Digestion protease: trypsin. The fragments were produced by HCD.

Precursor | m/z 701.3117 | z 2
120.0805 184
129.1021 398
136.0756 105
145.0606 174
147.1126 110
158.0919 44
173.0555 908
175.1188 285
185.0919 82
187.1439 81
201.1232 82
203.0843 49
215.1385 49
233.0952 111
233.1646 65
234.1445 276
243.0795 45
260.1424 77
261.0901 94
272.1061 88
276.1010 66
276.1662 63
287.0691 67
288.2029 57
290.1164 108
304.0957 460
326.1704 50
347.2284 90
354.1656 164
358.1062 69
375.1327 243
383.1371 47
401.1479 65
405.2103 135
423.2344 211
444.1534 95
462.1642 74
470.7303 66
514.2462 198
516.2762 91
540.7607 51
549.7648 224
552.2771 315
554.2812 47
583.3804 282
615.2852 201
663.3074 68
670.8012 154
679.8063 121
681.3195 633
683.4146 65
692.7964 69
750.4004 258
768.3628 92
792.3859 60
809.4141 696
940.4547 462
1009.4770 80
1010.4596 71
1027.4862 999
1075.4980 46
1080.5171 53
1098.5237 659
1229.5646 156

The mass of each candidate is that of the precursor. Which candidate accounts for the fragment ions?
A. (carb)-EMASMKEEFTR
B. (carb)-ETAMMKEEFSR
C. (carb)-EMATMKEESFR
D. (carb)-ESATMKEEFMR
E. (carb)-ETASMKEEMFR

Option A.

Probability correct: 99%
Assigned peaks: immonium F (120.0805), a1 (145.0606), y1-NH3 (158.0919), b1 (173.0555), y1 (175.1188), int(MA) (203.0843), int(MK) (260.1424), int(MAS-H2O) (272.1061), a2 (276.1010), y2 (276.1662), int(MAS) (290.1164), b2 (304.0957), b3 (375.1327), y6++ (405.2103), y3 (423.2344), b4-H2O (444.1534), b4 (462.1642), y7++ (470.7303), y8++ (514.2462), y9-H2O++ (540.7607), y9++ (549.7648), y4 (552.2771), y10++ (615.2852), y5-H2O (663.3074), y5 (681.3195), p-NH3++ (692.7964), y6-NH3 (792.3859), y6 (809.4141), y7 (940.4547), y8-H2O (1009.4770), y8-NH3 (1010.4596), y8 (1027.4862), y9-H2O (1080.5171), y9 (1098.5237), y10 (1229.5646)